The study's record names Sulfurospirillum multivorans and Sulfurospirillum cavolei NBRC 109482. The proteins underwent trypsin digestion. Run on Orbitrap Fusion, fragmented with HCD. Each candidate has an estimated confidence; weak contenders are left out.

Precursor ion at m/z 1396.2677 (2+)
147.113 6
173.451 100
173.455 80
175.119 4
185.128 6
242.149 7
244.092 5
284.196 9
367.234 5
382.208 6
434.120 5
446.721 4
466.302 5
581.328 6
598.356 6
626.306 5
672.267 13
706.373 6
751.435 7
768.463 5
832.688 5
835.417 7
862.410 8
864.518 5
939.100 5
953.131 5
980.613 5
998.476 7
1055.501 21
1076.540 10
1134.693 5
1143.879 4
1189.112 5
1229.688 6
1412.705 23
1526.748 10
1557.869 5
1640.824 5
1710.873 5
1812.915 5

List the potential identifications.
1. ALVLNSIGLVTALNPFIGYENSTSVAK (high)

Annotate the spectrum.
{"y13": 1412.705, "y10": 1055.501, "y14": 1526.748, "b3": 284.196, "b8-NH3": 751.435, "y8": 835.417, "y9": 998.476, "y1": 147.113, "y7": 706.373, "b2": 185.128, "b6": 598.356, "b6-NH3": 581.328, "b10": 980.613, "y16": 1710.873, "b12-H2O": 1134.693, "b9-NH3": 864.518, "b8": 768.463}